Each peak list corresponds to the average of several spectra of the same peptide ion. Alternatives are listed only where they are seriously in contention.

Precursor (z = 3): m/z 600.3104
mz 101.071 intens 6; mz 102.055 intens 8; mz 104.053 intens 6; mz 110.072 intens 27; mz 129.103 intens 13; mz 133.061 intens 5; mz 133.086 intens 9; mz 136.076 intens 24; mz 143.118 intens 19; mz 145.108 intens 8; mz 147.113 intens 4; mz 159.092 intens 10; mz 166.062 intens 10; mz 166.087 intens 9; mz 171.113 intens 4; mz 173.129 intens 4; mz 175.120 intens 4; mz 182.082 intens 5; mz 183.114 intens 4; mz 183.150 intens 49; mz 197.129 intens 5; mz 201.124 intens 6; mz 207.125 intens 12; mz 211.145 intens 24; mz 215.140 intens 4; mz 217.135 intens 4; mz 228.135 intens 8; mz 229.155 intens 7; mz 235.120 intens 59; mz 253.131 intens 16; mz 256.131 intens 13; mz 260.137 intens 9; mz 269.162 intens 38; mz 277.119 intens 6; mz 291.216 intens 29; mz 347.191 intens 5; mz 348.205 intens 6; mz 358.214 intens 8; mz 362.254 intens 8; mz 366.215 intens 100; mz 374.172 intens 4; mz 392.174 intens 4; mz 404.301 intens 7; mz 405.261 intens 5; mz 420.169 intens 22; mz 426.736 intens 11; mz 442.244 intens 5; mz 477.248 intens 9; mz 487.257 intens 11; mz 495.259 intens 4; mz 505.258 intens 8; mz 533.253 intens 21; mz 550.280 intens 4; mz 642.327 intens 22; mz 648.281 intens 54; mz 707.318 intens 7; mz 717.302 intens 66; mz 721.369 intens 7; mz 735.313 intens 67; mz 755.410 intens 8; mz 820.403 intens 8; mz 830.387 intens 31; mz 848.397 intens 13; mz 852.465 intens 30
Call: (itraq4)-DC(cam)IDSIVPIFEPHI
Confidence in the match: 99%
Elemental formula: C79[13C]3H127N18[15N]O24S | Monoisotopic mass: 1797.9093 Da | Matched intensity: 76% | Cleavages seen: 12 of 13
Peak assignments:
y2 +HI 269.16
y3 +P 366.22
y4 +E 495.26
y5 +F 642.33
y6 +I 755.41
y7 +P 852.47
y7^2 426.74
b1 +(itraq4)-D 260.14
b2 +C(cam) 420.17
b3 +I 533.25
b4 +D 648.28
b5 +S 735.31
b6 +I 848.40
y3-H2O 348.21
y4-H2O 477.25
b5-H2O 717.30
b6-H2O 830.39
a2 392.17
a3 505.26
a5 707.32
a6 820.40
internal SI-CO 173.13
internal SI-H2O 183.11
internal PI-CO 183.15
internal VP 197.13
internal SI 201.12
internal PH-CO 207.13
internal PI 211.15
internal PH 235.12
internal FE 277.12
internal PIF 358.21
internal FEP 374.17
internal PIFE 487.26
internal PIFEPH 721.37
immonium E 102.06
immonium H 110.07
tag ion 145.11

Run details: Species sampled: Plasmodium falciparum. The fragments were produced by HCD.